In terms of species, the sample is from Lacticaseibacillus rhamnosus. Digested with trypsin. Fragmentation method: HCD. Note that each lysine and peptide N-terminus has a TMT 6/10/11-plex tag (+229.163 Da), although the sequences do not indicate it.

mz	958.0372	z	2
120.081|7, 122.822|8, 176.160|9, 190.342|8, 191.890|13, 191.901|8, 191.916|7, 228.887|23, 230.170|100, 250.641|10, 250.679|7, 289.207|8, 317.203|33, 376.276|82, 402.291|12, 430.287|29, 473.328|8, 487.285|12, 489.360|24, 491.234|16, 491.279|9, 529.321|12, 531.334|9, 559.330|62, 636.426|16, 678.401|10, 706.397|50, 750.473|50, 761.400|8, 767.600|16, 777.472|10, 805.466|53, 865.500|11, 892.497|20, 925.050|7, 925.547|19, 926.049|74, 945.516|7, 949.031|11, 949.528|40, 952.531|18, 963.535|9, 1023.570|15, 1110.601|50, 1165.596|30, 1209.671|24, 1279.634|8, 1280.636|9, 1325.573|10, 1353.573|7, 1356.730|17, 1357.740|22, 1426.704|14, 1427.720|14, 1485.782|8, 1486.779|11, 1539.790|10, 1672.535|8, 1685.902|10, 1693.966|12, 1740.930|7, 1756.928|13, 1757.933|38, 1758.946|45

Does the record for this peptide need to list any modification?
None.

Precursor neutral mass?
1914.060 Da, the result of (m/z minus 1.00728) times 2.

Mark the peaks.
376.276 [y1 +K] | 489.360 [y2 +I] | 636.426 [y3 +F] | 750.473 [y4 +N] | 865.500 [y5 +D] | 952.531 [y6 +S] | 1023.570 [y7 +A] | 1110.601 [y8 +S] | 1209.671 [y9 +V] | 1356.730 [y10 +F] | 1485.782 [y11 +E] | 317.203 [b1 +S] | 430.287 [b2 +L] | 559.330 [b3 +E] | 706.397 [b4 +F] | 805.466 [b5 +V] | 892.497 [b6 +S] | 963.535 [b7 +A] | 1165.596 [b9 +SD] | 1279.634 [b10 +N] | 1426.704 [b11 +F] | 1539.790 [b12 +I] | 289.207 [a1] | 402.291 [a2] | 531.334 [a3] | 678.401 [a4] | 777.472 [a5] | 949.031 [precursor-18^2+] | 949.528 [precursor-17^2+] | 120.081 [imm. F] | 230.170 [cleaved tag] | 1280.636 [b10 M+1] | 1357.740 [y10 M+1] | 1486.779 [y11 M+1]

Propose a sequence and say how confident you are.
SLEFVSASDNFIK
Reliability: high
Lower-ranked matches: none found

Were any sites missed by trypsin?
Zero.

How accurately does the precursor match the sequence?
The deviation from the calculated m/z of 958.0325 is +4.9 ppm.

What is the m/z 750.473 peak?
It is y4 at m/z 750.473: the last 4 residues (NFIK), charge 1+.

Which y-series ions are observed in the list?
y1, y2, y3, y4, y5, y6, y7, y8, y9, y10 and y11.